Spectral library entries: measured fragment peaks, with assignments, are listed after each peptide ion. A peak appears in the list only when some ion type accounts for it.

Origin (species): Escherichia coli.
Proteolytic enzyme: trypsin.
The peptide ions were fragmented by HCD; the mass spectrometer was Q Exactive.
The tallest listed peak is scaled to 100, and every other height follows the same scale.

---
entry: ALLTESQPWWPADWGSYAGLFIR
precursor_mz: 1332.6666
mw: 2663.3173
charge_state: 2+
x: [288.202, 300.119, 318.128, 326.170, 344.180, 381.249, 399.260, 412.196, 435.271, 446.188, 470.216, 510.292, 528.302, 541.255, 597.325, 605.376, 615.339, 676.413, 725.381, 743.394, 839.477, 926.508, 983.529, 1169.609, 1284.636, 1355.668, 1434.716, 1435.706, 1452.726, 1638.806, 1824.873, 1904.916, 1921.944, 2032.978]
I: [3, 3, 3, 5, 3, 6, 8, 3, 5, 3, 9, 8, 4, 6, 5, 7, 3, 6, 4, 3, 3, 3, 12, 51, 7, 4, 4, 4, 100, 19, 5, 3, 51, 2]
ion: ["y2", "int TES-H2O", "int TES", "int LTE-H2O", "int LTE", "b4-H2O", "b4", "int QPW", "y3", "int TESQ", "int PWW", "b5-H2O", "b5", "int WWPA", "b6-H2O", "y5", "b6", "y6", "b7-H2O", "b7", "y7", "y8", "y9", "y10", "y11", "y12", "y13-H2O", "y13-NH3", "y13", "y14", "y15", "y16-NH3", "y16", "y17-NH3"]
Assignment confidence: 99%

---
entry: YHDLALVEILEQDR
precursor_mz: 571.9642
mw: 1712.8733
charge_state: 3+
x: [136.076, 158.093, 175.119, 201.123, 215.139, 229.118, 243.133, 253.093, 273.117, 290.145, 300.152, 301.128, 401.177, 416.156, 418.204, 437.214, 501.247, 529.239, 547.246, 600.277, 660.330, 685.361, 713.360, 773.415, 784.430, 812.429, 884.454, 902.458, 941.471]
I: [14, 16, 81, 17, 25, 30, 13, 17, 7, 12, 9, 29, 14, 30, 51, 11, 7, 34, 100, 61, 98, 16, 72, 40, 12, 25, 12, 30, 32]
ion: ["Imm-Y", "y1-NH3", "y1", "int DL-CO", "int EI-CO", "int DL", "int EI", "int HD", "y2-NH3", "y2", "int DLA", "b2", "y3-NH3", "b3", "y3", "int HDLA", "a4", "b4", "y4", "b5", "y5", "a6", "b6", "y6", "a7", "b7", "y7-H2O", "y7", "b8"]
Assignment confidence: 99%